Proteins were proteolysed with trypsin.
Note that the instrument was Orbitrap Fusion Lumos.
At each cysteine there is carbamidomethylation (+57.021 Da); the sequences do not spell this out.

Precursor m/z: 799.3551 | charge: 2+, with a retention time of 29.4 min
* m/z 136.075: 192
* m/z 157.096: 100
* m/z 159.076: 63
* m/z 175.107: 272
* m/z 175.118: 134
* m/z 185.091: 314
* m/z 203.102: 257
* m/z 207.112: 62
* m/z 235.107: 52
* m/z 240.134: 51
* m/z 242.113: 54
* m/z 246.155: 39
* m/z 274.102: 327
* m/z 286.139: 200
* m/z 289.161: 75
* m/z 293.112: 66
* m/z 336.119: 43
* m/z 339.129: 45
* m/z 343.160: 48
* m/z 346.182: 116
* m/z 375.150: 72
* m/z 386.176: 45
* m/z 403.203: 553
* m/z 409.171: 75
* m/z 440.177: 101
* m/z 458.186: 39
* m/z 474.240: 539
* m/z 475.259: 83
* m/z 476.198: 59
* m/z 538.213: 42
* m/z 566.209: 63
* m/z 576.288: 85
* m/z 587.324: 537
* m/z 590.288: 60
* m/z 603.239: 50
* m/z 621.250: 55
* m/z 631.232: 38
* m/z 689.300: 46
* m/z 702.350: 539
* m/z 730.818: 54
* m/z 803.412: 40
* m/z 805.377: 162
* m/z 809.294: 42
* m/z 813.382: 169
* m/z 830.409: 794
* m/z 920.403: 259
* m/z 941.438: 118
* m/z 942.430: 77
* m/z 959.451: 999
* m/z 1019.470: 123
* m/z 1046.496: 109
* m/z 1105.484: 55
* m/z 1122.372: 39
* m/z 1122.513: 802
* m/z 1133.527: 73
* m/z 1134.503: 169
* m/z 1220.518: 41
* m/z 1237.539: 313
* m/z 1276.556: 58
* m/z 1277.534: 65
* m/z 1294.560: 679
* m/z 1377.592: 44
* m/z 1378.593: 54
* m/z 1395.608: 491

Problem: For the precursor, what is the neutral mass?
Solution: By the relation M = (m/z − 1.00728) × 2, M is 1596.696 Da.

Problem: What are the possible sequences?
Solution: TTTGDYEQDLAGGNR (very high)

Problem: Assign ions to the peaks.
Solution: 175.118 (y(1)), 289.161 (y(2)), 346.182 (y(3)), 403.203 (y(4)), 474.240 (y(5)), 587.324 (y(6)), 702.350 (y(7)), 830.409 (y(8)), 959.451 (y(9)), 1122.513 (y(10)), 1237.539 (y(11)), 1294.560 (y(12)), 1395.608 (y(13)), 203.102 (b(2)), 476.198 (b(5)), 386.176 (y(4)-NH3), 813.382 (y(8)-NH3), 941.438 (y(9)-H2O), 942.430 (y(9)-NH3), 1105.484 (y(10)-NH3), 1220.518 (y(11)-NH3), 1276.556 (y(12)-H2O), 1277.534 (y(12)-NH3), 1377.592 (y(13)-H2O), 1378.593 (y(13)-NH3), 689.300 (y(13)-H2O++), 185.091 (b(2)-H2O), 286.139 (b(3)-H2O), 343.160 (b(4)-H2O), 458.186 (b(5)-H2O), 621.250 (b(6)-H2O), 175.107 (a(2)), 159.076 (internal TG), 274.102 (internal TGD), 293.112 (internal YE), 336.119 (internal GDY), 375.150 (internal TTGD), 136.075 (Y immonium)
Another precursor seems to contribute: AYNNSGGENITWNR (2+), giving 235.107 (b(2)), 576.288 (y(4)), 803.412 (y(6)), 1046.496 (y(9)), 1133.527 (y(10))